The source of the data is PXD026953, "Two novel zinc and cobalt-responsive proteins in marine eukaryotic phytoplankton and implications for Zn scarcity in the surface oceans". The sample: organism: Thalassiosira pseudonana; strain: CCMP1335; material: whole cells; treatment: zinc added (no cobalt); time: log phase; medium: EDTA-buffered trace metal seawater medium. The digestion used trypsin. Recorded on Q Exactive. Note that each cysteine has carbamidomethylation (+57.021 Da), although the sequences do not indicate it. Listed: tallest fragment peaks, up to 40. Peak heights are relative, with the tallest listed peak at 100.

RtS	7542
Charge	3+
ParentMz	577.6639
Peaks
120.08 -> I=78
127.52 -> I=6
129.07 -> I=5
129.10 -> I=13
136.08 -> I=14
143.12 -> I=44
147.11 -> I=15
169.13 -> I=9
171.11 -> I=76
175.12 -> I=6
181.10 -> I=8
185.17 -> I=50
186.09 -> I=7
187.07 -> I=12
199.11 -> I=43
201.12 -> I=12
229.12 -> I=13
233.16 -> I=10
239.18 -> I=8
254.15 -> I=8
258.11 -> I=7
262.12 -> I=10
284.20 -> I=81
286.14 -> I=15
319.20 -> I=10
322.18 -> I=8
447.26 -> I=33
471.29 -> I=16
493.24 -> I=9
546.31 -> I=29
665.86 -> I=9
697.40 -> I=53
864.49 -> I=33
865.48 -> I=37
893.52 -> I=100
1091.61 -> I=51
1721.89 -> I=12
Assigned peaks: {"int(GA)": 129.07, "y1-18": 129.10, "a2": 143.12, "y1": 147.11, "b2": 171.11, "int(PT-18)": 181.10, "int(EG)": 187.07, "int(PT)": 199.11, "int(VE-28)": 201.12, "int(VE)": 229.12, "int(PVG)": 254.15, "int(EGA)": 258.11, "b3": 284.20, "int(VEG)": 286.14, "y3": 319.20, "int(ALH)": 322.18, "y9^2": 447.26, "y11^2": 546.31, "y14-18^2": 665.86, "y7": 697.40, "y9": 893.52, "b12": 1091.61}
Call: GLLVEGAPTPVGALHATK, probable, 90%
Chemical formula: C78H131N21O23
Mass error: -1.6 ppm
From protein: phosphoenolpyruvate carboxylase (PEPC2, W8VLS4)
Protein positions: 203-220